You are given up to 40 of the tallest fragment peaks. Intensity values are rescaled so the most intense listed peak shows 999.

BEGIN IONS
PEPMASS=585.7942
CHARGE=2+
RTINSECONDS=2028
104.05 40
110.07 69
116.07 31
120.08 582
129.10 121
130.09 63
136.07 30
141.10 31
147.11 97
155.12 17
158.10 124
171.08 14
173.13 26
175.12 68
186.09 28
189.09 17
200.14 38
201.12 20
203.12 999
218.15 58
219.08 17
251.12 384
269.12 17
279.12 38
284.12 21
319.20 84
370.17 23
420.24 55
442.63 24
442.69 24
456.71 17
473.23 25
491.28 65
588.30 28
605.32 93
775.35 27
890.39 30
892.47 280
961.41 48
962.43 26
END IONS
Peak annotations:
| m/z | ion |
|---|---|
| 147.11 | y1+ |
| 218.15 | y2+ |
| 319.20 | y3+ |
| 491.28 | y5+ |
| 605.32 | y6+ |
| 892.47 | y9+ |
| 279.12 | b2+ |
| 129.10 | y1-H2O+ |
| 130.09 | y1-NH3+ |
| 200.14 | y2-H2O+ |
| 201.12 | y2-NH3+ |
| 588.30 | y6-NH3+ |
| 251.12 | a2+ |
| 171.08 | internal-ST-H2O |
| 186.09 | internal-NA |
| 189.09 | internal-ST |
| 219.08 | internal-MS |
| 104.05 | imm. M |
| 120.08 | imm. F |
Best hit: FMSTVNATTAK, probability 0.99
Modifications: none
Formula: C50H83N13O17S
Matched intensity: 54%
Backbone bonds with an ion: 6 of 10
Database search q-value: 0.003
From protein: Large ribosomal subunit protein uL10 (rplJ, A0AA87NLT9)
Location: 142-152

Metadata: The sample: material: cell pellet. Protein digestion was performed with trypsin. The instrument was Q Exactive.